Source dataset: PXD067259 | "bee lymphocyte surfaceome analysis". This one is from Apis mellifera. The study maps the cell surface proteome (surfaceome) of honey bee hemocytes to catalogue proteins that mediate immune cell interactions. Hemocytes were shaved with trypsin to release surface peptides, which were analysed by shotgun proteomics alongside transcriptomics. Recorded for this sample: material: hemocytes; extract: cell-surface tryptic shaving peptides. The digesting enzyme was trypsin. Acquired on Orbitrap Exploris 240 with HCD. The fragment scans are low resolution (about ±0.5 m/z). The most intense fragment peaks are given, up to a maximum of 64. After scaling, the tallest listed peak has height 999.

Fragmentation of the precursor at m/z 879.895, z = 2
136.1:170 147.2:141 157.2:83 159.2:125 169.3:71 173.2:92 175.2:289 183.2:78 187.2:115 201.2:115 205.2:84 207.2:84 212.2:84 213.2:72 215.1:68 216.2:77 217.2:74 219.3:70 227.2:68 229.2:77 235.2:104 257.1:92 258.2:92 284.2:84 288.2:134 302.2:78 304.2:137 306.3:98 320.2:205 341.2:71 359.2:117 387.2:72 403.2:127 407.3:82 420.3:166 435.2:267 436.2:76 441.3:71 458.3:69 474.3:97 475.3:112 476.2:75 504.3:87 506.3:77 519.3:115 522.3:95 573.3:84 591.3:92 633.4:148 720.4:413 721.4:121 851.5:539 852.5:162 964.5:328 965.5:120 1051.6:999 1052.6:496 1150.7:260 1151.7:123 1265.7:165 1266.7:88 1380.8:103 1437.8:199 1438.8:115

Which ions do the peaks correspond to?
y2 +MR: 306.3
y3 +N: 420.3
y4 +V: 519.3
y5 +N: 633.4
y6 +S: 720.4
y7 +M: 851.5
y8 +L: 964.5
y9 +S: 1051.6
y10 +V: 1150.7
y11 +D: 1265.7
y12 +D: 1380.8
y13 +G: 1437.8
y2-H2O: 288.2
y3-NH3: 403.2
b3-H2O: 304.2
b6-H2O: 591.3
a2: 147.2
y1-H2O or b2-H2O: 157.2
y1 or b2: 175.2
y6 13C: 721.4
y7 13C: 852.5
y8 13C: 965.5
y9 13C: 1052.6
y10 13C: 1151.7
y11 13C: 1266.7
y13 13C: 1438.8

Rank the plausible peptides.
SSFGDDVSLMSNVNMR (confidence 99%)

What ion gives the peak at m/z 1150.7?
What appears at m/z 1150.7 is y10, namely the last 10 residues (VSLMSNVNMR), charge 1+.

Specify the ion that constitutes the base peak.
It is y9 at m/z 1051.6: the last 9 residues (SLMSNVNMR), charge 1+.

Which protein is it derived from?
Apolipophorins (LOC408961, A0A7M7SQ18), residues 1666 to 1681.

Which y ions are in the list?
y2, y3, y4, y5, y6, y7, y8, y9, y10, y11, y12 and y13.